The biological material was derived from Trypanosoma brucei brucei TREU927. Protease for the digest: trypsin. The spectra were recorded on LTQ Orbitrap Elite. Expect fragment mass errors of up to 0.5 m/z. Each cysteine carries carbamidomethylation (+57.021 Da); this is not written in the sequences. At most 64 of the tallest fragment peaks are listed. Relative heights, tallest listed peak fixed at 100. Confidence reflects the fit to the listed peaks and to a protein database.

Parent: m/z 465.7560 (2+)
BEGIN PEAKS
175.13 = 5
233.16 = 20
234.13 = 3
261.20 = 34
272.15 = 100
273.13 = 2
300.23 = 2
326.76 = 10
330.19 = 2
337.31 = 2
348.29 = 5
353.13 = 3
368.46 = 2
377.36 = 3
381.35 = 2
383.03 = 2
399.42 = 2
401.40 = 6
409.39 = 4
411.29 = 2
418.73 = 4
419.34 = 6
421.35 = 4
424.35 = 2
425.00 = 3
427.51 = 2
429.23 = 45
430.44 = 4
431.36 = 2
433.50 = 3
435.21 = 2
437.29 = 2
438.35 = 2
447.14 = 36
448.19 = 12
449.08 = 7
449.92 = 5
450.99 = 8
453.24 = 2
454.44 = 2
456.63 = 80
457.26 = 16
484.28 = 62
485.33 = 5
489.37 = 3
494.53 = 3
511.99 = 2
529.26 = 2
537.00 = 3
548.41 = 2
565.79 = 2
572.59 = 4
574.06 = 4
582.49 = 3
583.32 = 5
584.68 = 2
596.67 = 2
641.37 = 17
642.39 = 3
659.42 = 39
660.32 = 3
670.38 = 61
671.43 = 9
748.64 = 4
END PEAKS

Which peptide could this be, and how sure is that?
1. LFSVPDPR (high)

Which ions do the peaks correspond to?
175.13 [y1], 272.15 [y2], 484.28 [y4], 583.32 [y5], 670.38 [y6], 261.20 [b2], 348.29 [b3], 447.14 [b4], 659.42 [b6], 326.76 [y6-H2O++], 330.19 [b3-H2O], 429.23 [b4-H2O], 641.37 [b6-H2O], 233.16 [a2], 456.63 [p-H2O++], 448.19 [b4 iso1], 485.33 [y4 iso1], 642.39 [b6-H2O iso1], 660.32 [b6 iso1], 671.43 [y6 iso1]

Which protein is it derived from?
Large ribosomal subunit protein mL43 (Tb04.3I12.430, Q583E5), residues 221 to 228.

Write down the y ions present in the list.
y1, y2, y4, y5 and y6.

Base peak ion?
Assignment for m/z 272.15: y2, i.e. the last 2 residues (PR), charge 1+.